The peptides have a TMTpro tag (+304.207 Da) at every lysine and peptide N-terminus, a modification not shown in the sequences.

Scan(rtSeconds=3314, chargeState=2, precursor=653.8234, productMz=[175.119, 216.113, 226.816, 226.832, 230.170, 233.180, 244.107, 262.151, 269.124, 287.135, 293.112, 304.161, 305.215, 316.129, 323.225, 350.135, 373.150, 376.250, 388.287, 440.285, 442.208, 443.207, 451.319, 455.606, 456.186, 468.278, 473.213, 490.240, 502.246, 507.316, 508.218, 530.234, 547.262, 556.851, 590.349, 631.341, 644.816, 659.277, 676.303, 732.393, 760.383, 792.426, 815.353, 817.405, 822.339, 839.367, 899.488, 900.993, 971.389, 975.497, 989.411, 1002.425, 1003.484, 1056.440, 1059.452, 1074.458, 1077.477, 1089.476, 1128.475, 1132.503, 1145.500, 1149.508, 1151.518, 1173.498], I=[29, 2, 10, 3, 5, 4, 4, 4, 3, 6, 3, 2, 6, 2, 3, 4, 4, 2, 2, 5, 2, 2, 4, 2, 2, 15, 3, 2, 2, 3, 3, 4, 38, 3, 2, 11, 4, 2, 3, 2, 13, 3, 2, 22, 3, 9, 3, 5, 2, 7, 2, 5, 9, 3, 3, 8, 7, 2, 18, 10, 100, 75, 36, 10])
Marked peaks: y4 (547.26); y1 (175.12); b4 (817.41); b1 (468.28); b3 (760.38); b2 (631.34); y6 (839.37); b5 (1003.48); cleaved tag (305.22); y2-NH3 (287.14); a1 (440.29); YEG internal (350.14); EGW internal (373.15); y4-NH3 (530.23); precursor-H2O²⁺ (644.82); y5 (676.30); y6-NH3 (822.34); y3-NH3 (473.21); y2 (304.16); y3 (490.24); a3 (732.39); y5-NH3 (659.28)
Ranked matches:
1) YYEGWER (0.99)
Modifications: only the fixed ones; Molecular formula: C55[13C]7H84N12[15N]2O17; Monoisotopic mass: 1305.6314 Da; Precursor mass error: +0.6 ppm; Share of listed intensity explained: 34%; Bond coverage: 6 of 6; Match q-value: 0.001

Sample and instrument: Proteins were subjected to digestion with trypsin. Instrument | Orbitrap Fusion Lumos.